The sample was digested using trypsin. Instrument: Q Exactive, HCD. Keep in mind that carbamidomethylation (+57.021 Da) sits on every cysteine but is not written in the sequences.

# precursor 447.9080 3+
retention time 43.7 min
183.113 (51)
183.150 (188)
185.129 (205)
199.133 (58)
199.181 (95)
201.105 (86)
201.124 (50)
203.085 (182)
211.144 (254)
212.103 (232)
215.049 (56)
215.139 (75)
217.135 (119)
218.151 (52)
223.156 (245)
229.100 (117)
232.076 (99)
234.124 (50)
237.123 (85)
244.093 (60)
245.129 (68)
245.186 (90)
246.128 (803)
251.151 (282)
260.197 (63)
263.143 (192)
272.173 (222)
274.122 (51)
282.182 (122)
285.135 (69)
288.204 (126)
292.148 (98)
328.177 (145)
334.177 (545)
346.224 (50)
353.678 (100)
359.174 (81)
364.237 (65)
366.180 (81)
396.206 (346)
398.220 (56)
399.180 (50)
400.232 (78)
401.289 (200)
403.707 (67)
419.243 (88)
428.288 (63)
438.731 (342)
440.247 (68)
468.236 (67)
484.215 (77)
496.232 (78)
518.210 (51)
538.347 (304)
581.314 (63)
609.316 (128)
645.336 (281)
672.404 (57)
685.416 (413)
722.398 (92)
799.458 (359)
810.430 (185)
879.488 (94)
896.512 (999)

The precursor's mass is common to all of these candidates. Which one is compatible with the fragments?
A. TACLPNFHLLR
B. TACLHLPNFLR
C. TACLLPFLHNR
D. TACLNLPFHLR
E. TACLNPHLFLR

Result: A, TACLPNFHLLR. Matched b and y fragment ions: 7 for A, 2 for B, 1 for C, 2 for D and 3 for E.

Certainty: 99%
Peak identities:
y2	288.204
internal PNF	359.174
internal HLL	364.237
internal FHL	398.220
internal NFH	399.180
y6++	400.232
y3	401.289
y7-NH3++	440.247
internal PNFH	496.232
y4	538.347
internal PNFHL	609.316
y5	685.416
internal PNFHLL	722.398
y6	799.458
y7-NH3	879.488
y7	896.512